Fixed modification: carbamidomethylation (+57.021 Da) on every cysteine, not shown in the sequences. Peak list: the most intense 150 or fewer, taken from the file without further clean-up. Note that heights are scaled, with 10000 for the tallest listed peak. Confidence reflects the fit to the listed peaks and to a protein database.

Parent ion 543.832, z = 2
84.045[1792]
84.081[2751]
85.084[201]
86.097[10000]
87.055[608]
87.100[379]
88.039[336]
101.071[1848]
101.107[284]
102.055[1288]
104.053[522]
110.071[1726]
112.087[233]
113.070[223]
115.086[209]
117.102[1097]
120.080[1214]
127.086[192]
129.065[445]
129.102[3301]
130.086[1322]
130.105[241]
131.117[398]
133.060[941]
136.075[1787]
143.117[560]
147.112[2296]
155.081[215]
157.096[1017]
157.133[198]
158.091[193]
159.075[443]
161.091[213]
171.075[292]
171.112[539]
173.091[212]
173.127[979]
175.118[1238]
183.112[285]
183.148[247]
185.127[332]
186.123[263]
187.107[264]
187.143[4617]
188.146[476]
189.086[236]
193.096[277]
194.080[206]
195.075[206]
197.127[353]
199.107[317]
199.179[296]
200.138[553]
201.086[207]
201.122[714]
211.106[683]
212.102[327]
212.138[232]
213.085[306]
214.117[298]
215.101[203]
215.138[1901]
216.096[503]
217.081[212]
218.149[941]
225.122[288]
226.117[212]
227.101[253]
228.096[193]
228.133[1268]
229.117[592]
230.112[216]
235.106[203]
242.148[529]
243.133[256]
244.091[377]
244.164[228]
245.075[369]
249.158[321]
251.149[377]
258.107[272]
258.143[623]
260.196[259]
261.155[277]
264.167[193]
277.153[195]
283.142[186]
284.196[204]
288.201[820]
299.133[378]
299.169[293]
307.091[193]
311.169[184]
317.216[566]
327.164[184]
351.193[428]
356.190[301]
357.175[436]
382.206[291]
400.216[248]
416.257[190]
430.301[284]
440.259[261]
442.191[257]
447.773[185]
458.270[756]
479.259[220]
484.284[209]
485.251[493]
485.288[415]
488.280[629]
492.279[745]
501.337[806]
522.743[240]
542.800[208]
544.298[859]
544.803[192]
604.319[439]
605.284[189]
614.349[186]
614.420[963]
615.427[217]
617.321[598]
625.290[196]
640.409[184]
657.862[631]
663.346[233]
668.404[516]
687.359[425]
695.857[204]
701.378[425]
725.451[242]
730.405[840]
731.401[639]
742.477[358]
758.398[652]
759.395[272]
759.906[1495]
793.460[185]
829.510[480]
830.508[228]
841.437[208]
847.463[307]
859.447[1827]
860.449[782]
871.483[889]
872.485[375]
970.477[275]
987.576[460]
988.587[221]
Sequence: VGTSQIALVAK (99%)
Mods: none; Molecular formula: C48H87N13O15; Matched intensity: 37%; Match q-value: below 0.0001; From protein: Translation initiation factor eIF2B subunit delta (EIF2B4, A0A671V5J2); Protein positions: 444-454
Assignments: 84.045 = Imm-Q-NH3; 84.081 = Imm-K-NH3; 85.084 = Imm-K-NH3 isotope; 86.097 = Imm-L/I; 87.100 = Imm-L/I isotope; 101.071 = Imm-Q; 101.107 = Imm-K; 129.102 = a2; 130.086 = y1-NH3; 130.105 = a2 isotope; 147.112 = y1; 157.096 = b2; 200.138 = y2-H2O; 201.122 = y2-NH3; 218.149 = y2; 258.143 = b3; 284.196 = int ALV; 317.216 = y3; 327.164 = b4-H2O; 400.216 = int SQIA; 430.301 = y4; 485.288 = y10-H2O^2; 501.337 = y5; 614.420 = y6; 615.427 = y6 isotope; 725.451 = y7-NH3; 742.477 = y7; 829.510 = y8; 830.508 = y8 isotope; 987.576 = y10; 988.587 = y10 isotope

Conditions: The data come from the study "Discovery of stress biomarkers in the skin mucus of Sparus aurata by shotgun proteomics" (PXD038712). Source species: Sparus aurata. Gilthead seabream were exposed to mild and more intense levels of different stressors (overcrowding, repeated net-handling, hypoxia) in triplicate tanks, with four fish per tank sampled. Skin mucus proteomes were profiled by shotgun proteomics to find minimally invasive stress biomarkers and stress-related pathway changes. Sample details: material: skin mucus; treatment: hypoxia. Enzyme used for proteolysis: trypsin. Spectra from Q Exactive.